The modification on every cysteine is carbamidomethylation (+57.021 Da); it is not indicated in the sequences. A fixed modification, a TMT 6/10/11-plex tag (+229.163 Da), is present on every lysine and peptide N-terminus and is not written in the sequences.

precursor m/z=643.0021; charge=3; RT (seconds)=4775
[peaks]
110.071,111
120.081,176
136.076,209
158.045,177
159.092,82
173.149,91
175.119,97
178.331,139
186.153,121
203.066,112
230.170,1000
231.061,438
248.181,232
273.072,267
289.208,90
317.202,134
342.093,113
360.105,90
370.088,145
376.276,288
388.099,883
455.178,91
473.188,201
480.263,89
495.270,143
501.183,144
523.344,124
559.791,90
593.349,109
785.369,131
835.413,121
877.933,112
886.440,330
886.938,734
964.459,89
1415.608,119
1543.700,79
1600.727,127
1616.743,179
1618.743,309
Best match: SYLSEEMIAEFK with a sodium ion in place of a proton (+21.982 Da); the site is not settled [fair]
Precursor neutral mass: 1925.984 Da
Identified fragments: cleaved tag at 230.17, y(1)+ at 376.28, imm Y at 136.08, imm F at 120.08, b(1)+ at 317.20, y(2)+ at 523.34, b(3)+ at 593.35, a(1)+ at 289.21, y(7)++ at 559.79, b(2)+ at 480.26

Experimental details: This sample is of Homo sapiens origin. The proteins underwent trypsin digestion. The measurements used TripleTOF 5600 as the mass spectrometer and HCD for fragmentation.